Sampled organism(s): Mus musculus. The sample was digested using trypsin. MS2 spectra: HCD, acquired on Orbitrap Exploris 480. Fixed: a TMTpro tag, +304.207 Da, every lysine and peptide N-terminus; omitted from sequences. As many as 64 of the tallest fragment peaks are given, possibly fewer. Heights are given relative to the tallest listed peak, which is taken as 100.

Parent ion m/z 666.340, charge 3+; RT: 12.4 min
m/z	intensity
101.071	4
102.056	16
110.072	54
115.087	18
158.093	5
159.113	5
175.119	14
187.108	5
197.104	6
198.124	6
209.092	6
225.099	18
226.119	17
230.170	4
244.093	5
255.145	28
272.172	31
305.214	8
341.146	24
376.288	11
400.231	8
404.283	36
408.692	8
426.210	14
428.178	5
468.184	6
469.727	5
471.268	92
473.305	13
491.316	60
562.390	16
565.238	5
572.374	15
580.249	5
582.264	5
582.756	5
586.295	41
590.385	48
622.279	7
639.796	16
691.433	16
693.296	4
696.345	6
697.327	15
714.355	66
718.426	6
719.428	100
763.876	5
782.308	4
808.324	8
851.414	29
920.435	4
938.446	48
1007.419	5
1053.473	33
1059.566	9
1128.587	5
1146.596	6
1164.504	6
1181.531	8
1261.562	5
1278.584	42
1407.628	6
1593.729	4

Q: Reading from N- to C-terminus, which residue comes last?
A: That is arginine (R).

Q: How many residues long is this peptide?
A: 15 residues.

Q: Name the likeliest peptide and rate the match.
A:
1. VSVEPQDSHQDAQPR (prob. 99%)

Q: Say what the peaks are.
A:
101.07: immonium Q
102.06: immonium E
110.07: immonium H
158.09: y1-NH3
159.11: SV-CO internal
175.12: y1
187.11: SV internal
197.10: SH-CO internal
198.12: PQ-CO internal
225.10: SH internal
226.12: PQ internal
244.09: QD internal
255.15: y2-NH3
272.17: y2
305.21: cleaved tag
341.15: PQD internal
376.29: a1
400.23: y3
404.28: b1
426.21: y7++
428.18: PQDS internal
468.18: QDSH internal
469.73: y8++
471.27: y4
473.31: b2-H2O
491.32: b2
562.39: a3
565.24: PQDSH internal
572.37: b3-H2O
582.26: y10-H2O++
582.76: y10-NH3++
586.30: y5
590.39: b3
639.80: y11++
691.43: a4
693.30: PQDSHQ internal
696.35: y6-H2O
697.33: y6-NH3
714.36: y6
719.43: b4
763.88: b11++
851.41: y7
920.44: y8-H2O
938.45: y8
1053.47: y9
1059.57: b7
1128.59: b8-H2O
1146.60: b8
1164.50: y10-NH3
1181.53: y10
1261.56: y11-NH3
1278.58: y11
1407.63: y12
1593.73: y14

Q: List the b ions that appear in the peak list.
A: b1, b2, b3, b4, b7, b8 and b11.

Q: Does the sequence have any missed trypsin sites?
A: None were missed.